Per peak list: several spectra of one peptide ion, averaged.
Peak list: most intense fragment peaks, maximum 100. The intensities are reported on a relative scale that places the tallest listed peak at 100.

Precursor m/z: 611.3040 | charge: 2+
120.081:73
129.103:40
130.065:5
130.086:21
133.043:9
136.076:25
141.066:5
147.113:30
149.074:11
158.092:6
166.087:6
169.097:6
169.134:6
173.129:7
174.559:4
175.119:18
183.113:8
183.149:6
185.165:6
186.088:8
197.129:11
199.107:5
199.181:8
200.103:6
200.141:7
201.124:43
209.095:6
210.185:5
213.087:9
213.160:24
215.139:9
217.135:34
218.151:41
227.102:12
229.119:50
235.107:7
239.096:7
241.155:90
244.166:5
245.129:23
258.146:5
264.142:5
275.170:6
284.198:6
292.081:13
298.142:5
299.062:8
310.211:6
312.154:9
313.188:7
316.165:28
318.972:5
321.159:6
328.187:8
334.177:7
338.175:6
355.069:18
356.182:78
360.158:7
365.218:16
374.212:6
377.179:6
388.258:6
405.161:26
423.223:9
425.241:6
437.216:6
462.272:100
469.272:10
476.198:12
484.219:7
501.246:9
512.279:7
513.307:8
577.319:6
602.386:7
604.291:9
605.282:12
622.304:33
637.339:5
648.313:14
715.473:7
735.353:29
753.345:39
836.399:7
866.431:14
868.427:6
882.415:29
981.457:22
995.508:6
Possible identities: {"[Formyl]-VIDLMC[Carbamidomethyl]PFAK": "99%"}
Elemental formula: C55H88N12O15S2
Calculated monoisotopic mass: 1220.5934 Da
Matched intensity: 65%
From protein: ATP synthase subunit beta (atpD, P0ABB4)
Protein positions: 133-142
Peak identities: 147.113 -> y1, 218.151 -> y2, 365.218 -> y3, 462.272 -> y4, 622.304 -> y5, 753.345 -> y6, 377.179 -> y6++, 866.431 -> y7, 981.457 -> y8, 241.155 -> b2, 356.182 -> b3, 469.272 -> b4, 129.103 -> y1-H2O, 130.086 -> y1-NH3, 200.141 -> y2-H2O, 201.124 -> y2-NH3, 605.282 -> y5-NH3, 338.175 -> b3-H2O, 213.160 -> a2, 328.187 -> a3, 217.135 -> int LM-CO, 229.119 -> int ID, 245.129 -> int LM, 292.081 -> int MC[Carbamidomethyl], 316.165 -> int PFA, 360.158 -> int DLM, 405.161 -> int LMC[Carbamidomethyl], 476.198 -> int C[Carbamidomethyl]PFA, 120.081 -> Imm-F, 133.043 -> Imm-C(cam)

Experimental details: The sample derives from Escherichia coli. MS/MS fragmentation: HCD.